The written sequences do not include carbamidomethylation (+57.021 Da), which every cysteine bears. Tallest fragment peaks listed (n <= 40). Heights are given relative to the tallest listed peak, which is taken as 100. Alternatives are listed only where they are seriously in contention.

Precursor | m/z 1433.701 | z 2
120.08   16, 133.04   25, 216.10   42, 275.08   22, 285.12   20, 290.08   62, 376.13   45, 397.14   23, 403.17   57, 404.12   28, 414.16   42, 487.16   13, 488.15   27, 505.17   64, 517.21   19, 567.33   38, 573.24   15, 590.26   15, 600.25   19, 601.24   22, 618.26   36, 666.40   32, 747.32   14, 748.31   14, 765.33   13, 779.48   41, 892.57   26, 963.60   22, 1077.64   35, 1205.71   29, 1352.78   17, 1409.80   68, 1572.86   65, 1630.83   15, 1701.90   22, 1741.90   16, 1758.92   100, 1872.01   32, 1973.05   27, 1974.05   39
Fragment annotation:
y4+	567.33
y5+ +V	666.40
y6+ +L	779.48
y7+ +L	892.57
y8+ +A	963.60
y9+ +N	1077.64
y10+ +Q	1205.71
y11+ +F	1352.78
y12+ +G	1409.80
y13+ +Y	1572.86
y14+ +E	1701.90
y15+ +G	1758.92
y16+ +L	1872.01
y17+ +T	1973.05
b2+ +TN	216.10
b3+ +C	376.13
b4+ +E	505.17
b5+ +L	618.26
b6+ +F	765.33
y15-NH3+	1741.90
b4-H2O+	487.16
b4-NH3+	488.15
b5-H2O+	600.25
b5-NH3+	601.24
b6-H2O+	747.32
b6-NH3+	748.31
a5+	590.26
internal NC	275.08
internal CE	290.08
internal CEL	403.17
internal NCE	404.12
internal NCEL	517.21
imm F	120.08
imm C(cam)	133.04
y17+ 13C	1974.05
Candidates, best first:
  TNCELFETLGEYGFQNALLVRYTK (confidence 99%)
Chemical formula: C129H196N32O40S
Explained intensity: 91%
Measured neutral mass: 2865.387 Da

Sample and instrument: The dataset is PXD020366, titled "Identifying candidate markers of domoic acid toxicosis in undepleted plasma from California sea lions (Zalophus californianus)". Material from Zalophus californianus was analysed. Experimental condition: material: plasma, undepleted. Proteins were digested with trypsin. Data acquired on Orbitrap Fusion Lumos.